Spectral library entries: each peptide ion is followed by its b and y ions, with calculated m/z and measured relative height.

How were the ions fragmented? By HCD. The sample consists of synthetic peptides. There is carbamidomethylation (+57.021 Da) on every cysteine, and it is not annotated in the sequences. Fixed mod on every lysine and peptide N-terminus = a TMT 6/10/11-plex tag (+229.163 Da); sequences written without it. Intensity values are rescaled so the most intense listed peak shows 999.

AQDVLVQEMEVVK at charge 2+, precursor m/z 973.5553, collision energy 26
301.207 161 b1
376.276 999 y1
429.266 145 b2
475.344 354 y2
544.293 838 b3
574.413 242 y3
643.361 435 b4
703.455 145 y4
756.445 500 b5
823.455 48 y12(2+)
834.496 258 y5
855.514 548 b6
963.538 242 y6
983.572 242 b7
1091.597 516 y7
1112.615 242 b8
1190.665 322 y8
1243.655 113 b9
1303.749 354 y9
1372.698 177 b10
1402.818 500 y10
1471.766 258 b11
1517.845 97 y11
1570.835 338 b12
1645.903 81 y12

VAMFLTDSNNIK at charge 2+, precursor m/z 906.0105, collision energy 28
329.239 922 b1
376.276 999 y1
400.276 692 b2
489.360 269 y2
531.316 730 b3
603.403 192 y3
678.385 615 b4
717.446 115 y4
791.469 615 b5
804.478 999 y5
892.516 269 b6
919.505 346 y6
1007.543 845 b7
1020.552 577 y7
1094.575 77 b8
1133.636 384 y8
1208.618 77 b9
1280.705 384 y9
1322.661 192 b10
1411.745 269 y10
1435.745 269 b11
1482.782 423 y11

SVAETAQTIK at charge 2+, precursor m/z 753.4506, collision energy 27
376.276 999 y1
416.271 666 b2
590.407 333 y3
616.350 333 b4
717.398 333 b5
890.551 333 y6
1090.631 333 y8

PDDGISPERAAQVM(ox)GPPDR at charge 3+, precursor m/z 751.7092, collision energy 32
175.119 999 y1
442.250 428 b2
484.251 143 y4
541.273 143 y5
557.277 999 b3
598.809 285 b9(2+)
607.309 143 y11(2+)
727.382 143 b5
733.875 285 b12(2+)
783.410 285 b13(2+)
814.414 285 b6
848.925 999 y16(2+)
856.927 285 b14(2+)
885.438 285 b15(2+)
906.439 428 y17(2+)
1040.004 571 b18(2+)
1040.510 571 b8

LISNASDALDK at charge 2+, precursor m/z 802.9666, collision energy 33
343.254 719 b1
376.276 999 y1
456.338 440 b2
491.303 180 y2
543.370 160 b3
604.387 100 y3
657.413 180 b4
675.424 450 y4
728.450 170 b5
790.451 90 y5
815.482 60 b6
877.483 170 y6
930.509 370 b7
948.520 120 y7
1001.547 100 b8
1062.563 100 y8
1114.631 90 b9
1149.595 310 y9
1229.657 310 b10
1262.679 200 y10